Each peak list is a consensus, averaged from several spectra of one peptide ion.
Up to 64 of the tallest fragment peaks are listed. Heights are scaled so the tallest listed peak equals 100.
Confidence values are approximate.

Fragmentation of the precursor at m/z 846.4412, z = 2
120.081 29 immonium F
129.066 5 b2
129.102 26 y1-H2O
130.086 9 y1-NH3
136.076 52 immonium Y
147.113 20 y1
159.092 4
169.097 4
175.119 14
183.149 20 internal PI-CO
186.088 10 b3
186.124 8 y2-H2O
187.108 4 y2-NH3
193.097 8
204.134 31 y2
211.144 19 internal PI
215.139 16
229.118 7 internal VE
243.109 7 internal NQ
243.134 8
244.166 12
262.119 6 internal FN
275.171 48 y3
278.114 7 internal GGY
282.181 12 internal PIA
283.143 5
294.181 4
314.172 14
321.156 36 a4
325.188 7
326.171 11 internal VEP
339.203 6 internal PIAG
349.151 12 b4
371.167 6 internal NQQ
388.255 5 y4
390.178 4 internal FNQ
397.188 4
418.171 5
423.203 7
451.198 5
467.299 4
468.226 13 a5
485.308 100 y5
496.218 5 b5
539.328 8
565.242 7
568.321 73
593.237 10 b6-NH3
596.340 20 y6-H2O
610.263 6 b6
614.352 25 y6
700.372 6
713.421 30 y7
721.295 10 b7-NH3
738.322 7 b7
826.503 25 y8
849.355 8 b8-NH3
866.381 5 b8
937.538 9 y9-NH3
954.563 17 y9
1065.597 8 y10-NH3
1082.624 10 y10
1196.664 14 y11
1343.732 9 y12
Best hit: AGGYFNQQIVEPIAGK
Reliability: very strong, 99%
Formula: C77H118N20O23; Calculated mass: 1690.8679 Da; Bond coverage: 14 of 15; Stretches of unproven order: A1-G2

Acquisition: Material from Escherichia coli was analysed. Fragmentation mode: HCD.